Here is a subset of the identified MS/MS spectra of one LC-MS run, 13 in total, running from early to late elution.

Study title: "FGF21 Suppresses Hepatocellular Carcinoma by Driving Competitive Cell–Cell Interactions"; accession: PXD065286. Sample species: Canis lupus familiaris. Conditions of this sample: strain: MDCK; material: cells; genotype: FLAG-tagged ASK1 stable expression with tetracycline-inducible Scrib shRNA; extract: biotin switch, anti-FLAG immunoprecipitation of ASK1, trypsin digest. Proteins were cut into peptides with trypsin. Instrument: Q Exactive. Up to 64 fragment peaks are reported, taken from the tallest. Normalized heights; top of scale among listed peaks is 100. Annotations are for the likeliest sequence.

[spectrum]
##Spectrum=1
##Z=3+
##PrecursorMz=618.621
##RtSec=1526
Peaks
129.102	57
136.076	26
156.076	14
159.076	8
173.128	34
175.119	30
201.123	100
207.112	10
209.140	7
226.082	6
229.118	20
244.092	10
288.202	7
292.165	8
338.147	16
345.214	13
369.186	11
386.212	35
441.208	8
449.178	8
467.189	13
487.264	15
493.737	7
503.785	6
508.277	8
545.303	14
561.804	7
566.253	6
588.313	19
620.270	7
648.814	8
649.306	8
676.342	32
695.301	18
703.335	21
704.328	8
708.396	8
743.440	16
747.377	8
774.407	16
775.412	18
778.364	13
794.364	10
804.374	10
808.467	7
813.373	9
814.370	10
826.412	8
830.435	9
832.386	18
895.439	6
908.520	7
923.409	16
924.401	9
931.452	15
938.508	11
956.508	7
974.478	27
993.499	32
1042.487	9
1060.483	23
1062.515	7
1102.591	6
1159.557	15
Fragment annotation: y1 at 175.119, a2 at 201.123, b2 at 229.118, int. AEH at 338.147, y3-NH3 at 369.186, y3 at 386.212, int. EAEH at 467.189, y4 at 487.264, y5 at 588.313, y11++ at 648.814, b6 at 695.301, y6 at 703.335, y12-H2O++ at 704.328, b7 at 794.364, y14-H2O++ at 804.374, y14++ at 813.373, y7-H2O at 814.370, y7 at 832.386, b8 at 923.409, y8 at 931.452, y9-H2O at 1042.487, y9 at 1060.483, y10 at 1159.557
Ranking:
* DLEAEHVEVEDTTPNR 0.99

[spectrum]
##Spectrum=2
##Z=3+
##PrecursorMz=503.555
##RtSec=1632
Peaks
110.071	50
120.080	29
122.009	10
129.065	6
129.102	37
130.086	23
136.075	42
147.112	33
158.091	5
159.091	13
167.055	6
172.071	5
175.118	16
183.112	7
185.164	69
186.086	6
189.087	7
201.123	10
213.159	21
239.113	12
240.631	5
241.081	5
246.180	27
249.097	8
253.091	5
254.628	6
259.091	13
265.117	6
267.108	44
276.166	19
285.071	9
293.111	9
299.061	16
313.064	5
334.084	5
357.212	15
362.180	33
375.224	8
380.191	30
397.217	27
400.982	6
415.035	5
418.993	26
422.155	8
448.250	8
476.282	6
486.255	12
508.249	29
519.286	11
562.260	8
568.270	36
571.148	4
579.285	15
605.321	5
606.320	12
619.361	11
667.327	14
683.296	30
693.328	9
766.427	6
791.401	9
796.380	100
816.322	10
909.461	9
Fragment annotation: Imm-H at 110.071, y1-H2O at 129.102, y1-NH3 at 130.086, Imm-Y at 136.075, y1 at 147.112, a2 at 239.113, y2 at 246.180, b2-H2O at 249.097, b4++ at 254.628, b2 at 267.108, y3-H2O at 357.212, b3-H2O at 362.180, y3 at 375.224, b3 at 380.191, int. YEE at 422.155, y4-H2O at 486.255, b4 at 508.249, b5-NH3 at 562.260, int. C[+45.9877]YEE at 571.148, b5 at 579.285, y5 at 667.327, b6 at 693.328, y6 at 816.322
Ranking:
* HELQANC[+45.9877]YEEVK 0.90

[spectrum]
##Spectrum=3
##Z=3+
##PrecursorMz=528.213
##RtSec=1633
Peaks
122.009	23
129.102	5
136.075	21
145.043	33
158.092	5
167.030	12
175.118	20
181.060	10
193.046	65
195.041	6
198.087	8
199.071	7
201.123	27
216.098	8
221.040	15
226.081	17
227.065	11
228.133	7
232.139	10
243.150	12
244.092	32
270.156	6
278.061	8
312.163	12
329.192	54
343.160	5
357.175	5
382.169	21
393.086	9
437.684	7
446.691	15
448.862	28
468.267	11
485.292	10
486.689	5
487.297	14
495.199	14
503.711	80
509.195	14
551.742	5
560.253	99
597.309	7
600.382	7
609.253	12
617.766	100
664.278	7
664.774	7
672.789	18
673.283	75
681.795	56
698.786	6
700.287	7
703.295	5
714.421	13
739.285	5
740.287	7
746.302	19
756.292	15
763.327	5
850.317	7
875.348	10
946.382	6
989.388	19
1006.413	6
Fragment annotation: y1-NH3 at 158.092, y1 at 175.118, a2 at 193.046, int. QD-CO at 216.098, b2 at 221.040, int. IN at 228.133, y2 at 232.139, y4++ at 243.150, int. QD at 244.092, int. C[+45.9877]Q at 278.061, y3-NH3 at 312.163, y3 at 329.192, int. DIN at 343.160, int. QDI at 357.175, y6++ at 382.169, int. C[+45.9877]QD at 393.086, y7-H2O++ at 437.684, y7++ at 446.691, y4-NH3 at 468.267, y4 at 485.292, y8-NH3++ at 495.199, y8++ at 503.711, y9-NH3++ at 551.742, y9++ at 560.253, y5-NH3 at 597.309, y10-NH3++ at 609.253, y10++ at 617.766, y11-H2O++ at 672.789, y11-NH3++ at 673.283, y11++ at 681.795, y6-NH3 at 746.302, y12++ at 756.292, y6 at 763.327, y7-NH3 at 875.348, y8-NH3 at 989.388, y8 at 1006.413
Ranking:
* AC[+45.9877]QDINEC[+45.9877]ERPGR 0.90

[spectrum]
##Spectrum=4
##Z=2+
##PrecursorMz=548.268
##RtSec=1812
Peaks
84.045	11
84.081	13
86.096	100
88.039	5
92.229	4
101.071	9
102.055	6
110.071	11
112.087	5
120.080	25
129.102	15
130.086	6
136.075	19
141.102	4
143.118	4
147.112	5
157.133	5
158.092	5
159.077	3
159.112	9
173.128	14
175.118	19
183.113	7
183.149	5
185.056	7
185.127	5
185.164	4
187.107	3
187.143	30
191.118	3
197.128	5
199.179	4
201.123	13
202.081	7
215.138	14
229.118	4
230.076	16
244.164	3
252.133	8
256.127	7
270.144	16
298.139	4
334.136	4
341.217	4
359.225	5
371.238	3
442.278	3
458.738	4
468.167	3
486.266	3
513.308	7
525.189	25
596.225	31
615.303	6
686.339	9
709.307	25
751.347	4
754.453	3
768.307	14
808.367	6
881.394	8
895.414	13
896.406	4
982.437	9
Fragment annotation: Imm-L/I at 86.096, Imm-R-NH3 at 112.087, int. LA-CO at 157.133, y1-NH3 at 158.092, int. SV-CO at 159.112, a2 at 173.128, y1 at 175.118, b2-H2O at 183.113, int. LA at 185.127, int. SV at 187.107, b2 at 201.123, int. GGS at 202.081, b3-H2O at 270.144, int. VLAG at 341.217, y4 at 468.167, y5 at 525.189, y6 at 596.225, y7 at 709.307, y8 at 808.367, y9 at 895.414, y10 at 982.437
Ranking:
* ISSVLAGGSC[+45.9877]R 0.90

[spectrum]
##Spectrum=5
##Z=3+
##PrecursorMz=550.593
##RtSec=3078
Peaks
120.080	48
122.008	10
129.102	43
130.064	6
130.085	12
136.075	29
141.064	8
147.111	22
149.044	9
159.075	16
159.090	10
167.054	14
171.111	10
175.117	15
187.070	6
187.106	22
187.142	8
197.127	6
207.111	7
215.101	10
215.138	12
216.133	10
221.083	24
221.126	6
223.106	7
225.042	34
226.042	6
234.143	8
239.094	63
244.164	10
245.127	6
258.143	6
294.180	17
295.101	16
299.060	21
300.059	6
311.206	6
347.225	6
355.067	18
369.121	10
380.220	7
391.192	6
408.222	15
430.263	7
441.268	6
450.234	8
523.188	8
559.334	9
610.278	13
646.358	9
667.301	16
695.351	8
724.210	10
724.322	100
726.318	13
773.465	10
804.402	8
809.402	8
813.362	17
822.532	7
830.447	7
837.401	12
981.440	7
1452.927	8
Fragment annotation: Imm-F at 120.080, y1-H2O at 129.102, y1-NH3 at 130.085, y1 at 147.111, b2 at 216.133, y2 at 294.180, b3-H2O at 311.206, y3-NH3 at 391.192, y3 at 408.222, b4 at 430.263, y5 at 610.278, b6-H2O at 646.358, y6 at 667.301, y7 at 724.322, b7 at 813.362, y8 at 837.401
Ranking:
* SKLTFSC[+45.9877]LGGSDNFK 0.90

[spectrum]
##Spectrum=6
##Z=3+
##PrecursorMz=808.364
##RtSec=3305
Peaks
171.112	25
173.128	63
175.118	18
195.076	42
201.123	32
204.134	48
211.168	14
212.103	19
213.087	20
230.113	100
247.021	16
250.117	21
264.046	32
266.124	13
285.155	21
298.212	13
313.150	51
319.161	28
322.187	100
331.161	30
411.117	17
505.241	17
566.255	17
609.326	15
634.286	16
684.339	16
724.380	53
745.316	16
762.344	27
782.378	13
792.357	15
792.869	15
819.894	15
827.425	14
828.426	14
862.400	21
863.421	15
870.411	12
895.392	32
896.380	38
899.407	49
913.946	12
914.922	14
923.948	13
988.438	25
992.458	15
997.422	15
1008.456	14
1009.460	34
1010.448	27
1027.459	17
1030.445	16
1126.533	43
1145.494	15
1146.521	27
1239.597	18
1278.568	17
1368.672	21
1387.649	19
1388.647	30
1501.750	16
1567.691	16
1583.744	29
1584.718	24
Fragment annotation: int. TV-CO at 173.128, int. TV at 201.123, y2 at 204.134, b2-H2O at 212.103, b2-NH3 at 213.087, b2 at 230.113, int. C[+45.9877]N at 264.046, int. QH at 266.124, b3-H2O at 313.150, y3 at 319.161, b3 at 331.161, int. C[+45.9877]NF at 411.117, y4 at 505.241, y5 at 634.286, y12++ at 684.339, y6-NH3 at 745.316, y6 at 762.344, b16++ at 895.392, y7 at 899.407, y17-H2O++ at 988.438, y17++ at 997.422, y8-H2O at 1009.460, y8 at 1027.459, y9 at 1126.533, y10 at 1239.597, y14 at 1583.744
Ranking:
* TQTVC[+45.9877]NFTDGALVQHQEWDGK 0.90

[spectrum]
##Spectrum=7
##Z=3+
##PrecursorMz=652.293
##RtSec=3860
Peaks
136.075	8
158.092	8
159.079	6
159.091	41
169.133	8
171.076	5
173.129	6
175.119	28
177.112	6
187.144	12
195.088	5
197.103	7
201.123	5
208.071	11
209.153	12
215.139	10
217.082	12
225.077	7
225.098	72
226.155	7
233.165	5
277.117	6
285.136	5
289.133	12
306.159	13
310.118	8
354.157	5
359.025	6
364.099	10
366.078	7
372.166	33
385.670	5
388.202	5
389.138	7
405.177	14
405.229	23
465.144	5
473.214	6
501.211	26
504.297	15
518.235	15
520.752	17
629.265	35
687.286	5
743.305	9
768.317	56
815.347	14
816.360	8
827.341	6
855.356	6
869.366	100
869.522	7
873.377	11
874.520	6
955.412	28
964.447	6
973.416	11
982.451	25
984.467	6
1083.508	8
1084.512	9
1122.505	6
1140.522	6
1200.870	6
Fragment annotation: y1-NH3 at 158.092, Imm-W at 159.091, y1 at 175.119, int. TL-CO at 187.144, a2 at 197.103, int. TL at 215.139, int. TD at 217.082, b2 at 225.098, int. FE at 277.117, int. HF at 285.136, y2-NH3 at 289.133, y2 at 306.159, b3-H2O at 354.157, int. DC[+45.9877]V at 364.099, int. TDC[+45.9877] at 366.078, b3 at 372.166, y3-NH3 at 388.202, int. FEQ at 405.177, y3 at 405.229, int. TDC[+45.9877]V at 465.144, a4 at 473.214, b4 at 501.211, y4 at 504.297, b5 at 629.265, y6 at 768.317, b6 at 815.347, y7 at 869.366, b8-H2O at 955.412, y8-H2O at 964.447, b8 at 973.416, y8 at 982.451, y9 at 1083.508, y9 isotope at 1084.512, y10-H2O at 1122.505, y10 at 1140.522
Ranking:
* SHFEQWGTLTDC[+45.9877]VVMR 0.90

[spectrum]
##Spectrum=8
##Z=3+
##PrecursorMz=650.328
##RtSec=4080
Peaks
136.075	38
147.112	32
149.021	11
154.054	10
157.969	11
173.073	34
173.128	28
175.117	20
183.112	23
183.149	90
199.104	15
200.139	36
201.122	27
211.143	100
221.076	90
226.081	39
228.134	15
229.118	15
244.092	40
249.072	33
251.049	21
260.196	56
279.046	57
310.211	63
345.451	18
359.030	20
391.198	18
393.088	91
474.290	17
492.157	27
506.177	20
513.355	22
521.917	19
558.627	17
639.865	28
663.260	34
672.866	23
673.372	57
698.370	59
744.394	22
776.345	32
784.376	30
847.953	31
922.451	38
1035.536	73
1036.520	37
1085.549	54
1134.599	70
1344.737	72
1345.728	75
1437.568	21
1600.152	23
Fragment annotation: y1 at 147.112, a2 at 221.076, b2 at 249.072, y2 at 260.196, int. PIV at 310.211, int. C[+45.9877]EN at 393.088, y4 at 474.290, b4 at 492.157, y12++ at 672.866, y8 at 922.451, y9 at 1035.536, y10 at 1134.599, y12 at 1344.737
Ranking:
* VC[+45.9877]ENIPIVLC[+45.9877]GNKVDIK 0.90

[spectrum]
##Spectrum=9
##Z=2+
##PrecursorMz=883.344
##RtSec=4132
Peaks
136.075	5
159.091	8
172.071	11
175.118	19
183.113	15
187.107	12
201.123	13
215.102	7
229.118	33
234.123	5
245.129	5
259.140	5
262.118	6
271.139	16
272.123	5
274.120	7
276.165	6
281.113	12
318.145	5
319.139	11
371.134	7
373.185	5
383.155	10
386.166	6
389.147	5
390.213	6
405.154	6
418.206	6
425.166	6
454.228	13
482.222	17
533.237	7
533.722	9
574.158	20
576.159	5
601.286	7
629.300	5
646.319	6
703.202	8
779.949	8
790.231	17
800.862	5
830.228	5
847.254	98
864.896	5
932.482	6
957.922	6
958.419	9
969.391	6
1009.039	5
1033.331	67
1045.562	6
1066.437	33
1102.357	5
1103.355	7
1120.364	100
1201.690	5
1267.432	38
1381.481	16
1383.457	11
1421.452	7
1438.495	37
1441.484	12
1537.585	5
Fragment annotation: Imm-W at 159.091, int. GN at 172.071, y1 at 175.118, int. DV-CO at 187.107, a2 at 201.123, int. DV at 215.102, b2 at 229.118, int. NF-CO at 234.123, y2-NH3 at 259.140, int. NF at 262.118, int. VGN at 271.139, int. DVG at 272.123, int. SW at 274.120, y2 at 276.165, int. GNF at 319.139, int. DVGN at 386.166, int. VGNF at 418.206, y3 at 425.166, b5-NH3 at 482.222, y4 at 574.158, b6 at 646.319, y5 at 703.202, y6 at 790.231, y7-NH3 at 830.228, y7 at 847.254, y8 at 1033.331, y9-H2O at 1102.357, y9-H2O isotope at 1103.355, y9 at 1120.364, y10 at 1267.432, y11 at 1381.481, y12 at 1438.495
Ranking:
* LDVGNFSWGSEC[+45.9877]C[+45.9877]TR 0.90

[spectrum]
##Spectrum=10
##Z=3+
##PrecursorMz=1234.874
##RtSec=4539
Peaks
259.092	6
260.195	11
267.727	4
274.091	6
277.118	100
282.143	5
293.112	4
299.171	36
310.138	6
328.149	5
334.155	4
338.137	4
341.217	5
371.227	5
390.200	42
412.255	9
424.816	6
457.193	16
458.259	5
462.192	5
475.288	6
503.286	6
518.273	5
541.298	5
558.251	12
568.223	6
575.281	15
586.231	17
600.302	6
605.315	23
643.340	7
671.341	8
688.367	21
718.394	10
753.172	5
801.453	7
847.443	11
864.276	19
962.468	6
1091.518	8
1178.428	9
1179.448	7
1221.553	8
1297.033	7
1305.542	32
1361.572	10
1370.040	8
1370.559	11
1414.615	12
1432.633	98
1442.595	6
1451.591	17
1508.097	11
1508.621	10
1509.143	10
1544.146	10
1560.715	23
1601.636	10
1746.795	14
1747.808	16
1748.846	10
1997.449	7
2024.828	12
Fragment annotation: int. EE at 259.092, y2 at 260.195, b2 at 277.118, int. YE at 293.112, int. INA at 299.171, int. EPT-H2O at 310.138, int. EPT at 328.149, int. IIN at 341.217, y3-H2O at 371.227, b3 at 390.200, int. IINA at 412.255, int. EPTE at 457.193, a4 at 475.288, b4 at 503.286, y4 at 518.273, int. PTEEE at 586.231, b5-NH3 at 600.302, y5 at 605.315, b6-NH3 at 671.341, b6 at 688.367, y6 at 718.394, b7 at 801.453, y7 at 847.443, y8 at 962.468, y9 at 1091.518, y21-NH3++ at 1297.033, y21++ at 1305.542, y22-NH3++ at 1361.572, y22++ at 1370.040, y12-H2O at 1414.615, y12 at 1432.633, y23-H2O++ at 1442.595, y23++ at 1451.591, y13 at 1560.715, y14 at 1746.795, y14 isotope at 1747.808, y16 at 2024.828
Ranking:
* FEIINAIYEPTEEEC[+45.9877]EWKPDEEDEISEELK 0.90

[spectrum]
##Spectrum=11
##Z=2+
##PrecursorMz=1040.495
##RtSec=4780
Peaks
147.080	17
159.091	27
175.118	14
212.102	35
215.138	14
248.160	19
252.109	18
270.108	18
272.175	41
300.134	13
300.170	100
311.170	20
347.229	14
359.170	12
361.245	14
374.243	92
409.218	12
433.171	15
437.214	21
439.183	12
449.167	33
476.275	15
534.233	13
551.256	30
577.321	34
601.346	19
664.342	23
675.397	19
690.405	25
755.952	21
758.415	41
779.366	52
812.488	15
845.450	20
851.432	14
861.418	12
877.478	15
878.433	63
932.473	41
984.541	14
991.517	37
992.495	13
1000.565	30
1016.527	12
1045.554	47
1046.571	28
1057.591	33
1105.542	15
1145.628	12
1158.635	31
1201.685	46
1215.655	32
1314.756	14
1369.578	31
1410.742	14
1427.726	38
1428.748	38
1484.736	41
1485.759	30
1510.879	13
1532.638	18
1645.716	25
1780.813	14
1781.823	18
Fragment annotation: Imm-W at 159.091, y2 at 248.160, int. GPD at 270.108, a2 at 272.175, b2 at 300.170, int. PNV at 311.170, y3 at 361.245, b3 at 449.167, y4 at 476.275, y5 at 577.321, y6 at 690.405, y9 at 1000.565, y10 at 1057.591, y11 at 1158.635, y12 at 1215.655, y14 at 1427.726, y15 at 1484.736, y17 at 1780.813, y17 isotope at 1781.823
Ranking:
* IWC[+45.9877]FGPDGTGPNVLTDITK 0.90

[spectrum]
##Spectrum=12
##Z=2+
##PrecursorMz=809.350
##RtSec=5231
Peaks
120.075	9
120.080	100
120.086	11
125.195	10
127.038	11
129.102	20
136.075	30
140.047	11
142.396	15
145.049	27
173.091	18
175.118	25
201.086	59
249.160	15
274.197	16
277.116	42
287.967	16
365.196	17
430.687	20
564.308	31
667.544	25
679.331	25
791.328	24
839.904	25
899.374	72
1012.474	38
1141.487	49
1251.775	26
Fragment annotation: Imm-F at 120.080, a2 at 173.091, y1 at 175.118, b2 at 201.086, int. EF at 277.116, y4 at 564.308, y5 at 679.331, y7 at 899.374, y8 at 1012.474, y9 at 1141.487
Ranking:
* AEFEELC[+45.9877]ADLFER 0.90

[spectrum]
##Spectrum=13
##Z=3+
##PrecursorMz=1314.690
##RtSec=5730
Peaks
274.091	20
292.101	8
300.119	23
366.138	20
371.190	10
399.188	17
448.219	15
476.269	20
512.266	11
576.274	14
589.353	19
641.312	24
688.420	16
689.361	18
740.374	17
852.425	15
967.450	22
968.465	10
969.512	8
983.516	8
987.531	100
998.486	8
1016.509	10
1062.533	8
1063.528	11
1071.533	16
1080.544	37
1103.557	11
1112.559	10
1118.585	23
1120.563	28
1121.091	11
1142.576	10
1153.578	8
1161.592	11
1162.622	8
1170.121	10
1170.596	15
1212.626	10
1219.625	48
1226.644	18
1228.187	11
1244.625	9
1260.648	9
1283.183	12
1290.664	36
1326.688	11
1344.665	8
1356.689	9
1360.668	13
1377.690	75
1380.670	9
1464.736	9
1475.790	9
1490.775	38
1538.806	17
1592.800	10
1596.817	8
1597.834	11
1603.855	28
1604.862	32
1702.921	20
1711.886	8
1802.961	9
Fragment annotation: int. PSD at 300.119, int. PSDV at 399.188, b4 at 448.219, y4 at 476.269, int. PSDVL at 512.266, b5 at 576.274, y5 at 589.353, int. PSDVLE at 641.312, y6 at 688.420, b6 at 689.361, b7 at 852.425, b8 at 967.450, y9-H2O at 969.512, y9 at 987.531, b17-NH3++ at 998.486, b9-H2O at 1062.533, b9 at 1080.544, y10 at 1118.585, b19++ at 1120.563, b20-NH3++ at 1161.592, y11 at 1219.625, b21++ at 1226.644, b22++ at 1283.183, y12 at 1290.664, b23++ at 1326.688, y13-NH3 at 1360.668, y13 at 1377.690, y14 at 1490.775, b13 at 1596.817, b13 isotope at 1597.834, y15 at 1603.855, y15 isotope at 1604.862, y16 at 1702.921
Ranking:
* GFKDQIYDIFQKLNSNTQVVLLSATMPSDVLEVTK 0.99